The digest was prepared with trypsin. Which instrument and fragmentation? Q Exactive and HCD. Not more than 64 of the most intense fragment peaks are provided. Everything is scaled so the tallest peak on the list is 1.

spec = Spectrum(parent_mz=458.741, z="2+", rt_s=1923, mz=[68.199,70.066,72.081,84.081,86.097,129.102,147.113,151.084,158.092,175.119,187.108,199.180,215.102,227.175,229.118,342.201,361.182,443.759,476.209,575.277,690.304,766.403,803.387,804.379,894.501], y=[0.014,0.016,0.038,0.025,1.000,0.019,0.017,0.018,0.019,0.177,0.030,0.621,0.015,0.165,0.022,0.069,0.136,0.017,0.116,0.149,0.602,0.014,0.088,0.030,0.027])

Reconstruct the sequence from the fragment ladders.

At charge 2+, a precursor m/z of 458.741 gives a neutral mass of 915.467 Da.

The y-ion series, read from the C-terminus, with a start of 19.018 (water plus a proton):
y1 175.119: +156.101 = R
y(n) 361.182: +186.063 = a gap (could be W, or A + D, or E + G, in either order)
y(n) 476.209: +115.027 = D
y(n) 575.277: +99.068 = V
y(n) 690.304: +115.027 = D
y(n) 803.387: +113.083 = L/I
Remaining mass between the last y ion and MH+: 113.09 = L/I

b ions in order from the N-terminus, measured from a proton (1.007):
b2 227.175: +226.168 = perhaps L/I + L/I
b3 342.201: +115.026 = D

Combined: LLDVD(186.063 Da)R. These steps give only the mass of each gap. Mass does not tell L from I, so L stands for either.

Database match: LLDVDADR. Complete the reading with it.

Gap 186.063 -> AD (186.064)
The peptide's calculated mass is 915.466 Da.

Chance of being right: 0.99
Peak annotations:
175.119  y1
361.182  y3
476.209  y4
575.277  y5
690.304  y6
803.387  y7
227.175  b2
342.201  b3
158.092  y1-NH3
199.180  a2
187.108  int DV-CO
215.102  int DV
229.118  int LD
72.081  immonium V
86.097  immonium L/I